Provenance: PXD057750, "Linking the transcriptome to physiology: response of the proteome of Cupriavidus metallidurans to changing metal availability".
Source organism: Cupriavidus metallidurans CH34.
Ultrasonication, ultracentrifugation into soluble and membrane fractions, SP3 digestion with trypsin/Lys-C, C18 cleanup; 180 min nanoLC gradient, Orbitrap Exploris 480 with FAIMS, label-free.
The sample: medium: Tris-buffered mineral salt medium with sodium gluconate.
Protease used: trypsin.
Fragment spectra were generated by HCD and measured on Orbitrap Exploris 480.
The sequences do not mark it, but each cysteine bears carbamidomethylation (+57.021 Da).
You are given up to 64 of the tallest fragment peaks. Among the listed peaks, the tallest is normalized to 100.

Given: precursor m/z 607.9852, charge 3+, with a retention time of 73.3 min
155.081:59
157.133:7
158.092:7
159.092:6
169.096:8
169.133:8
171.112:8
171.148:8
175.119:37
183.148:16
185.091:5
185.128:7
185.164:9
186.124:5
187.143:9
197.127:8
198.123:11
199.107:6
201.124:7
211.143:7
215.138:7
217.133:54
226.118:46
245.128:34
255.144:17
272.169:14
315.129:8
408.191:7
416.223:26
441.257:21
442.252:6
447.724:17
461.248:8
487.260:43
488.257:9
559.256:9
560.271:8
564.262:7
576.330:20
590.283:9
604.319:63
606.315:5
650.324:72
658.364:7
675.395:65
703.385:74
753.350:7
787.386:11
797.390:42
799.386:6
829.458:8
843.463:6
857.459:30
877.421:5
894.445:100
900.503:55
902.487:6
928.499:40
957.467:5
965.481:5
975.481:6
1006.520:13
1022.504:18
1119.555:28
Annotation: 155.08 = int PG | 158.09 = y(1)-NH3+ | 169.10 = int AP | 169.13 = int VP-CO | 171.11 = int VA | 175.12 = y(1)+ | 185.09 = int SP | 197.13 = int VP | 217.13 = int PF-CO | 226.12 = int PGA | 245.13 = int PF | 255.14 = y(2)-NH3+ | 272.17 = y(2)+ | 408.19 = int PFY | 416.22 = y(4)+ | 441.26 = b(4)+ | 447.72 = y(8)++ | 487.26 = y(5)+ | 604.32 = b(5)+ | 650.32 = y(6)+ | 675.40 = a(6)+ | 703.39 = b(6)+ | 797.39 = y(7)+ | 857.46 = b(8)+ | 877.42 = y(8)-NH3+ | 894.45 = y(8)+ | 900.50 = a(9)+ | 928.50 = b(9)+ | 965.48 = y(9)+ | 1022.50 = y(10)+ | 1119.56 = y(11)+
Rank 1: RNVAYVPGAPFYAGSPR
P(correct): 0.99
Mods: none
Error: +0.9 ppm
Share of listed intensity explained: 79%
Protein: Aminotransferase family protein (Rmet_2513, Q1LKD6)
Residues: 347-363
Species: Cupriavidus metallidurans
Neutral mass: 1820.934 Da